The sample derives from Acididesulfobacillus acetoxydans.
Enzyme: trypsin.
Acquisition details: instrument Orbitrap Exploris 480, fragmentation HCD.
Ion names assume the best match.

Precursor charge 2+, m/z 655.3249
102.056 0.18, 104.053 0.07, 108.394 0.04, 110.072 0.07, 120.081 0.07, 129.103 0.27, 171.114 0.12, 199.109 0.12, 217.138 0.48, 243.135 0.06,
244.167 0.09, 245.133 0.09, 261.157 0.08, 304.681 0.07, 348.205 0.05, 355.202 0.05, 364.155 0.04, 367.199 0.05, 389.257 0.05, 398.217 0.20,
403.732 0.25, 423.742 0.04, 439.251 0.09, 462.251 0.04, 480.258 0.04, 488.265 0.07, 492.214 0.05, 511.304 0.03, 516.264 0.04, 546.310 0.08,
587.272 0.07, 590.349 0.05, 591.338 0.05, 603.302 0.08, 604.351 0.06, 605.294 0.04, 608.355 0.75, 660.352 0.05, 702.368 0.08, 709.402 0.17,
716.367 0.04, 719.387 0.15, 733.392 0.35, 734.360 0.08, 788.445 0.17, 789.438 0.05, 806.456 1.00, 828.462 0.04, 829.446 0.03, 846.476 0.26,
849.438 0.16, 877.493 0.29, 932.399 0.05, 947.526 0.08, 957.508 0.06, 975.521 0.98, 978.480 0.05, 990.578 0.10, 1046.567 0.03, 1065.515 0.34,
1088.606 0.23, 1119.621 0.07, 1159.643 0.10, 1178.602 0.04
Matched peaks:
| m/z | ion |
|---|---|
| 244.167 | y2 |
| 603.302 | y5 |
| 702.368 | y6 |
| 849.438 | y7 |
| 978.480 | y8 |
| 1065.515 | y9 |
| 1178.602 | y10 |
| 245.133 | b2 |
| 129.103 | y1-H2O |
| 355.202 | y3-H2O |
| 217.138 | a2 |
| 102.056 | immonium E |
| 104.053 | immonium M |
| 120.081 | immonium F |
Hits:
1) MISEFVTEEPK, probability 0.99
Modifications: none | Molecular formula: C58H92N12O20S | Backbone bonds with an ion: 7 of 10 | Protein's organism: Acididesulfobacillus acetoxydans | Observed mass: 1308.635 Da
Apparently also in the isolation window: KIFSQELEIAPTPLHNK (3+), giving y2 261.157, b3 389.257, y3 398.217, y4 511.304, b5 604.351, y5 608.355, y6 709.402, b6 733.392, y7 806.456, b7 846.476, y8 877.493, b8 975.521, y9 990.578, b9 1088.606, y10 1119.621, b10 1159.643